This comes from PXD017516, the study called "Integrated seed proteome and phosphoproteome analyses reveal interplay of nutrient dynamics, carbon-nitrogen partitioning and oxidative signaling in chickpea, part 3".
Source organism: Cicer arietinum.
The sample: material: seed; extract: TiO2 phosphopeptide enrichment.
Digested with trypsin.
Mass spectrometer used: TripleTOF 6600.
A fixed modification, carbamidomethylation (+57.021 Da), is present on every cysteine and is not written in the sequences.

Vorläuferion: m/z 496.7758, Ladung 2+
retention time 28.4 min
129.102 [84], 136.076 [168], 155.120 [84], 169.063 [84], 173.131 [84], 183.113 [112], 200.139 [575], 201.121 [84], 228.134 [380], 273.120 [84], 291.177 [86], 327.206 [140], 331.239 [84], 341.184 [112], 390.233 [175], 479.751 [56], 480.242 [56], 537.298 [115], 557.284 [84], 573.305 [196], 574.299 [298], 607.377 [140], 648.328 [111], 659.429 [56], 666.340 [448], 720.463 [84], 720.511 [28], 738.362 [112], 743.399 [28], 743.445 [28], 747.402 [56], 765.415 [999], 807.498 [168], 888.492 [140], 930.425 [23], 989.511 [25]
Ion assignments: 129.102 is y1-H2O | 200.139 is a2 | 228.134 is b2 | 327.206 is b3 | 390.233 is y4 | 537.298 is y5 | 648.328 is y6-H2O | 666.340 is y6 | 747.402 is y7-H2O | 765.415 is y7
Match: NLVEFVSGK 0.98
Theoretical neutral mass: 991.5338 Da
Mass error: +3.2 ppm
Bonds covered: 4 of 8
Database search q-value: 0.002
Protein match: Uncharacterized protein LOC101511105 (LOC101511105, A0A1S2XSN3)
Organism: Cicer arietinum
Precursor neutral mass: 991.537 Da